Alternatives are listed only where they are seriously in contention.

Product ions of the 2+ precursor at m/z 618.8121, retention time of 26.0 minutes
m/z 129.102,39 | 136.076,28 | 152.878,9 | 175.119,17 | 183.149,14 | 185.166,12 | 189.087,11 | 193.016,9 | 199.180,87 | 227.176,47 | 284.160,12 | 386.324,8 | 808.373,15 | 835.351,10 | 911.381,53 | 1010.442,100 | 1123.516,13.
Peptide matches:
  IIVCNNNFSGR - 0.99
Elemental formula: C52H85N17O16S | Explained intensity: 66% | Neutral mass: 1235.610 Da | Order not shown by the fragments: N5-G10
Marked peaks: 175.119 y1, 808.373 y7, 911.381 y8, 1010.442 y9, 227.176 b2, 199.180 a2

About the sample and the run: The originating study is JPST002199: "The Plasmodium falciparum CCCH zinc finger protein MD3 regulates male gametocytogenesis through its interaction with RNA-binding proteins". The study asks how the CCCH zinc finger protein MD3 controls male gametocyte development in Plasmodium falciparum. Proximity labelling (BioID) of MD3 in gametocytes, followed by mass spectrometry of the biotinylated proteins, was used to map its interaction network. Sample conditions: organism: Plasmodium falciparum. Proteins were proteolysed with trypsin. Method used for fragmentation: HCD.